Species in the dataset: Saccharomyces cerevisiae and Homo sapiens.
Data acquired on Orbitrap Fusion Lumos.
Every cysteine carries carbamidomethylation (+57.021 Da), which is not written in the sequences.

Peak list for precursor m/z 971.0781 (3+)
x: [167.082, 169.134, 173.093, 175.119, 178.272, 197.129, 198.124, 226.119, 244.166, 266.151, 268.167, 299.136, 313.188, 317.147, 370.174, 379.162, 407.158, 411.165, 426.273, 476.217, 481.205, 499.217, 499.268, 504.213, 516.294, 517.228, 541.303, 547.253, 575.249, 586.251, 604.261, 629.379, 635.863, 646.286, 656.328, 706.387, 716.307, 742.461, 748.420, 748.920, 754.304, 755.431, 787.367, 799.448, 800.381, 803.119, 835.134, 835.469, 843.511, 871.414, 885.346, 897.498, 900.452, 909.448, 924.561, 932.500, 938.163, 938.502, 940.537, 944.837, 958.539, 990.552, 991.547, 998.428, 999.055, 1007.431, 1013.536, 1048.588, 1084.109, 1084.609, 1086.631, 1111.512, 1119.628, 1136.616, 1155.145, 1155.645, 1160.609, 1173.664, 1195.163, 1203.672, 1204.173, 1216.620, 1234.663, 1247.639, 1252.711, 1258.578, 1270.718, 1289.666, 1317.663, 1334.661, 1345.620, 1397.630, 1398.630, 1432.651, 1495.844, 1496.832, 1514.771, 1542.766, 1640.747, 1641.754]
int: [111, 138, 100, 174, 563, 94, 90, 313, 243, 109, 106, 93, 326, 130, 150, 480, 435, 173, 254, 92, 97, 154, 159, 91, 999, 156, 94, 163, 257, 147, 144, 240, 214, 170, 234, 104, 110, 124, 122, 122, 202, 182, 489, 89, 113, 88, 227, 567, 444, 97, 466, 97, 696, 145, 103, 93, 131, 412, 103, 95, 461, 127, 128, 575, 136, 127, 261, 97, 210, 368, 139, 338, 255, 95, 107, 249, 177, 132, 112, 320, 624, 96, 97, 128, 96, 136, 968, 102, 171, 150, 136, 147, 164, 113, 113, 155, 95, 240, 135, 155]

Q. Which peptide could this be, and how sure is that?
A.
1) GSATAESPVACSNSCSSFILMDDLS[Phospho]PK	firm

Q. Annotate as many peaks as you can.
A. y2 (244.17); y3 (411.17); y6 (754.30); y7 (885.35); y8 (998.43); y9 (1111.51); y10 (1258.58); y11 (1345.62); y12 (1432.65); b4 (317.15); b6 (517.23); b7 (604.26); b9 (800.38); b10 (871.41); y3-H3PO4 (313.19); y4-H3PO4 (426.27); y5-H3PO4 (541.30); y6-H3PO4 (656.33); y7-H3PO4 (787.37); y8-H3PO4 (900.45); y9-H3PO4 (1013.54); y9-H2O^2 (547.25); y10-H3PO4 (1160.61); y11-H3PO4 (1247.64); y12-H3PO4 (1334.66); y18-H3PO4^2 (1007.43); b4-H2O (299.14); b5-H2O (370.17); b6-H2O (499.22); b7-H2O (586.25); PVA internal (268.17)

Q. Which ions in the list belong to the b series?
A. b4, b6, b7, b9 and b10.

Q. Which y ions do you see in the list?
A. y2, y3, y6, y7, y8, y9, y10, y11 and y12.